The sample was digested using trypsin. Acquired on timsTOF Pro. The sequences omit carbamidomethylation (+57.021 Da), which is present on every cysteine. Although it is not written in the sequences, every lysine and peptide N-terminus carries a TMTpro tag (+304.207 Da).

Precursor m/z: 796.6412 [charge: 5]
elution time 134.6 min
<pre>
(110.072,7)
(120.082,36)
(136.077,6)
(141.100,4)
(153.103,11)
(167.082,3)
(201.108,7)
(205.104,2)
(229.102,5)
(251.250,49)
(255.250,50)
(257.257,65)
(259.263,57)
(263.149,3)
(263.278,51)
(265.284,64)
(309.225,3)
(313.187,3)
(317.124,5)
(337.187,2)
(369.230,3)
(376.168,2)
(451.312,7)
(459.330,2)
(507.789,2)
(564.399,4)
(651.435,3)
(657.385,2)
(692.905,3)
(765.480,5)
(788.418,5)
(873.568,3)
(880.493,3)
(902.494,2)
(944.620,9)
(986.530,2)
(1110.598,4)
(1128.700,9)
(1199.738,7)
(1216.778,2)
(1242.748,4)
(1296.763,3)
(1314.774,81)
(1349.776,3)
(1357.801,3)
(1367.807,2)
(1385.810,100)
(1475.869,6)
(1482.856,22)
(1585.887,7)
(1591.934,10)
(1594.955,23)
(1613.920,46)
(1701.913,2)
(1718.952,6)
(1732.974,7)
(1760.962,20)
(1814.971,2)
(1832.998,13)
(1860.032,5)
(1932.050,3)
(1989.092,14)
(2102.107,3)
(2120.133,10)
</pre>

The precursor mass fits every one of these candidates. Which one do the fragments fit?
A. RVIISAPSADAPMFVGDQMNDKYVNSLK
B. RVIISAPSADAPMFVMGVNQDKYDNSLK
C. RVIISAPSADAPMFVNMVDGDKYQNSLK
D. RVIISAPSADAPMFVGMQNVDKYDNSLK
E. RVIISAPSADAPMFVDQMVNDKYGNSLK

B

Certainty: high
Assigned peaks: 1385.810 b(11); 1314.774 b(10); 1613.920 b(13); 120.082 imm(F); 1482.856 b(12); 1760.962 b(14); 1989.092 y(12); 1832.998 y(10); 2120.133 y(13); 1128.700 b(8); 944.620 b(6); 451.312 y(1); 1199.738 b(9); 1732.974 a(14); 136.077 imm(Y); 1475.869 y(7); 1718.952 y(9); 765.480 y(4); 229.102 int PM; 1860.032 b(15); 564.399 y(2); 1932.050 y(11); 651.435 y(3); 1357.801 a(11); 2102.107 y(13)-18; 873.568 b(5); 1296.763 b(10)-18; 880.493 y(5); 1367.807 b(11)-18; 986.530 y(12)-17^2; 376.168 int PMF; 1701.913 y(9)-17; 1814.971 y(10)-18